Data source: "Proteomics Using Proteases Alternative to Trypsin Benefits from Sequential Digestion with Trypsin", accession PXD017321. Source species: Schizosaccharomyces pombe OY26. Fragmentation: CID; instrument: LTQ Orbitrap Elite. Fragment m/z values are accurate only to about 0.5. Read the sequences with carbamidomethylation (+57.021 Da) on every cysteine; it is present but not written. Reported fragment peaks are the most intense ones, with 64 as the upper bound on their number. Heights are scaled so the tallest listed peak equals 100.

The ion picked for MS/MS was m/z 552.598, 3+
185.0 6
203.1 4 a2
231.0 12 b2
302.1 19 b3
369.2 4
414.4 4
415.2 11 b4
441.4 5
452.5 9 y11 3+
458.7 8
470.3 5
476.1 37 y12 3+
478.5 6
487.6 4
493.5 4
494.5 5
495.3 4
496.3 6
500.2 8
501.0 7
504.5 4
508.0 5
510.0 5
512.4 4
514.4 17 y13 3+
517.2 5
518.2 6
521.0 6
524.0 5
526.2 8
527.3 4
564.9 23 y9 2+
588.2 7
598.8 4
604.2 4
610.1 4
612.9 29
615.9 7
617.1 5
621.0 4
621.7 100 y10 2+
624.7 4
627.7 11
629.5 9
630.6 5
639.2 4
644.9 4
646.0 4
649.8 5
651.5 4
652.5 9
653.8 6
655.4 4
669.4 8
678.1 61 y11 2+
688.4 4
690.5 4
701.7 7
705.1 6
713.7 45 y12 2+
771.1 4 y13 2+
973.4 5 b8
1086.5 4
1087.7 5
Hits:
* DDALIERCNKEGVH: 0.99
Modifications: only the fixed ones
Chemical formula: C67H110N22O25S
Calculated mass: 1654.7733 Da
Matched intensity: 54%
Bond coverage: 6 of 13
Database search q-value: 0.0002
From protein: Pre-mRNA-splicing factor brr2 (brr2, Q9UT24)
Position in protein: 2003-2016